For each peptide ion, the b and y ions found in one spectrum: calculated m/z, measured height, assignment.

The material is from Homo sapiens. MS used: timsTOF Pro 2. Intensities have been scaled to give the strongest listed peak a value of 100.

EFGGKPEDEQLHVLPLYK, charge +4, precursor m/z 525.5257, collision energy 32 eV
```text
[310.176, 71] y(2)
[423.260, 50] y(3)
[520.313, 85] y(4)
[620.358, 62] y(10)²⁺
[633.397, 71] y(5)
[684.315, 77] b(12)²⁺
[742.393, 91] y(12)²⁺
[790.920, 100] y(13)²⁺
[860.378, 46] b(8)
[869.524, 57] y(7)
[1110.667, 79] y(9)
```

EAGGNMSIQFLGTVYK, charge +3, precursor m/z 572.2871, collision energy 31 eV
```text
[409.245, 82] y(3)
[510.292, 68] y(4)
[534.808, 99] y(9)²⁺
[560.213, 57] b(6)
[567.314, 64] y(5)
[647.245, 88] b(7)
[680.398, 87] y(6)
[700.866, 79] y(12)²⁺
[760.329, 61] b(8)
[827.466, 96] y(7)
[888.388, 46] b(9)
[955.525, 51] y(8)
[1035.456, 51] b(10)
[1068.609, 100] y(9)
```

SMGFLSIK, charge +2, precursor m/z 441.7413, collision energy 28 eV
```text
[260.197, 17] y(2)
[276.101, 22] b(3)
[347.229, 78] y(3)
[460.313, 62] y(4)
[607.381, 20] y(5)
[664.403, 100] y(6)
[795.443, 19] y(7)
```

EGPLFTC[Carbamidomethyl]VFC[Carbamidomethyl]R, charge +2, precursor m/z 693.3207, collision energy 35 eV
```text
[284.124, 30] b(3)
[335.150, 64] y(2)
[397.208, 27] b(4)
[482.218, 78] y(3)
[544.277, 42] b(5)
[581.286, 49] y(4)
[741.317, 74] y(5)
[805.355, 26] b(7)
[842.365, 100] y(6)
[904.423, 16] b(8)
[989.433, 46] y(7)
[1051.492, 18] b(9)
[1102.517, 39] y(8)
[1199.570, 17] y(9)
```

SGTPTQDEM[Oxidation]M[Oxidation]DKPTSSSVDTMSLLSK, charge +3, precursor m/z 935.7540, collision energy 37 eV
```text
[547.345, 66] y(5)
[572.267, 44] b(6)
[687.294, 64] b(7)
[726.866, 71] y(14)²⁺
[863.351, 45] b(16)²⁺
[894.460, 37] y(8)
[993.529, 78] y(9)
[995.463, 52] y(18)²⁺
[1181.527, 53] y(21)²⁺
[1254.625, 41] y(12)
[1280.577, 100] y(23)²⁺
```

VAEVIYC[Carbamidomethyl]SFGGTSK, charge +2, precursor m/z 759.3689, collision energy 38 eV
```text
[300.155, 83] b(3)
[335.193, 89] y(3)
[399.224, 100] b(4)
[596.304, 61] y(6)
[675.371, 89] b(6)
[683.336, 65] y(7)
[843.367, 55] y(8)
[1006.430, 67] y(9)
[1119.514, 71] y(10)
[1218.582, 60] y(11)
```

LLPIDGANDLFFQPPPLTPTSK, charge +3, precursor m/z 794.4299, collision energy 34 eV
```text
[227.175, 57] b(2)
[420.745, 49] y(8)²⁺
[432.245, 58] y(4)
[469.271, 100] y(9)²⁺
[533.301, 54] y(10)²⁺
[609.361, 39] b(6)
[743.430, 34] y(7)
[840.483, 35] y(8)
[909.468, 33] b(9)
[915.475, 43] y(17)²⁺
[937.535, 92] y(9)
[1022.552, 59] b(10)
[1078.057, 55] y(20)²⁺
[1169.620, 16] b(11)
[1212.662, 37] y(11)
[1316.688, 34] b(12)
[1701.885, 28] y(15)
```

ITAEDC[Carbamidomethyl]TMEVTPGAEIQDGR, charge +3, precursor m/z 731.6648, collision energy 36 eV
```text
[215.139, 36] b(2)
[347.167, 41] y(3)
[415.219, 47] b(4)
[471.736, 100] y(9)²⁺
[475.226, 77] y(4)
[522.259, 94] y(10)²⁺
[530.246, 28] b(5)
[588.310, 66] y(5)
[636.315, 20] y(12)²⁺
[717.353, 23] y(6)
[788.390, 53] y(7)
[791.324, 34] b(7)
[845.411, 90] y(8)
[922.365, 53] b(8)
[942.464, 81] y(9)
[1043.512, 28] y(10)
[1051.407, 13] b(9)
[1150.475, 25] b(10)
[1251.523, 22] b(11)
```

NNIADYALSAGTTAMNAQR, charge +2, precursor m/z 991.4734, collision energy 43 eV
```text
[229.093, 44] b(2)
[413.214, 100] b(4)
[619.298, 88] y(5)
[690.335, 21] y(6)
[762.342, 83] b(7)
[892.431, 78] y(8)
[949.452, 75] y(9)
```

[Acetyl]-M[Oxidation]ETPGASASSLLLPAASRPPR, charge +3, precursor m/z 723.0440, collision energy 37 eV
```text
[319.096, 30] b(2)
[369.224, 60] y(3)
[420.144, 42] b(3)
[426.246, 22] y(8)²⁺
[482.788, 30] y(9)²⁺
[539.330, 35] y(10)²⁺
[574.218, 22] b(5)
[639.388, 34] y(12)²⁺
[645.255, 24] b(6)
[682.904, 32] y(13)²⁺
[718.423, 33] y(14)²⁺
[761.939, 82] y(15)²⁺
[797.457, 28] y(16)²⁺
[825.968, 29] y(17)²⁺
[851.485, 20] y(8)
[874.494, 100] y(18)²⁺
[925.018, 31] y(19)²⁺
[964.569, 21] y(9)
[989.539, 38] y(20)²⁺
```

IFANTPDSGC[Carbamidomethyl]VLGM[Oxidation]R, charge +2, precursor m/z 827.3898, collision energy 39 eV
```text
[261.160, 65] b(2)
[322.154, 26] y(2)
[332.197, 35] b(3)
[379.176, 36] y(3)
[446.240, 100] b(4)
[492.260, 43] y(4)
[547.287, 53] b(5)
[751.359, 37] y(6)
[759.367, 23] b(7)
[808.380, 44] y(7)
[895.412, 28] y(8)
[1010.439, 25] y(9)
[1063.451, 37] b(10)
[1107.492, 39] y(10)
[1162.520, 24] b(11)
[1208.540, 13] y(11)
[1275.604, 14] b(12)
[1322.583, 23] y(12)
[1393.620, 23] y(13)
```